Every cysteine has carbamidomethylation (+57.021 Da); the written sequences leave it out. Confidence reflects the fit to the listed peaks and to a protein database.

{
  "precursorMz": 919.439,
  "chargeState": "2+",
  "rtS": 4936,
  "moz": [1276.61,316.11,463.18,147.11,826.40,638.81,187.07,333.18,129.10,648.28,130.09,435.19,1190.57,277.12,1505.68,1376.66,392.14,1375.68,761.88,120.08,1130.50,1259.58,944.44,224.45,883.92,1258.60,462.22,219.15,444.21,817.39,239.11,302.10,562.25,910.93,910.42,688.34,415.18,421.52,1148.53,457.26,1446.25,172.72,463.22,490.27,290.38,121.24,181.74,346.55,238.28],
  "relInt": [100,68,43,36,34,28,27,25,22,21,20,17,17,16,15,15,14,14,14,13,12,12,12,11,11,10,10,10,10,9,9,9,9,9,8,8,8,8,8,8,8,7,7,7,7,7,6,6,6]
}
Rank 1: ADEFVPERFVGEEGEK
Estimated confidence: 90%
Monoisotopic mass: 1836.8530 Da; Matched intensity: 82%; Backbone bonds with an ion: 10 of 15; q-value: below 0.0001; Residues whose order the peaks leave open: P6-R8, F9-V10, G11-E12, G14-E15
Fragment matches: 1276.61 is y11 | 316.11 is b3 | 463.18 is b4 | 147.11 is y1 | 826.40 is y14²⁺ | 638.81 is y11²⁺ | 187.07 is b2 | 333.18 is y3 | 129.10 is y1-H2O | 648.28 is y6 | 130.09 is y1-NH3 | 435.19 is a4 | 1190.57 is b10 | 277.12 is internal EF | 1505.68 is b13 | 1376.66 is b12 | 392.14 is internal DEF | 1375.68 is y12 | 761.88 is y13²⁺ | 120.08 is imm(F) | 1259.58 is y11-NH3 | 944.44 is b8 | 883.92 is y15²⁺ | 1258.60 is y11-H2O | 462.22 is y4 | 444.21 is y4-H2O | 817.39 is y14-H2O²⁺ | 562.25 is b5 | 910.42 is parent-H2O²⁺ | 688.34 is y12²⁺ | 415.18 is internal VGEE

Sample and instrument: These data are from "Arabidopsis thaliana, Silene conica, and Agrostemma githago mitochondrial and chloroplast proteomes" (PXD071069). The study asks how loss of mitochondrial tRNA and ribosomal protein genes has reshaped the mitochondrial translation machinery, by comparing proteomes of purified mitochondria, purified chloroplasts and total leaf tissue across flowering plants with different mitochondrial gene content. Two biological replicates were taken per species and sample type. This subset holds the Arabidopsis thaliana purified chloroplast replicates. Sample conditions: organism: Arabidopsis thaliana; strain: Col-0; material: purified chloroplasts from rosette leaves; time: about 9 weeks after sowing; medium: potting mix, short day (10 h light); extract: PreOmics iST lysis, S-trap tryptic digest. Peptides were produced with trypsin as the protease. Fragmentation: HCD; instrument: Q Exactive HF.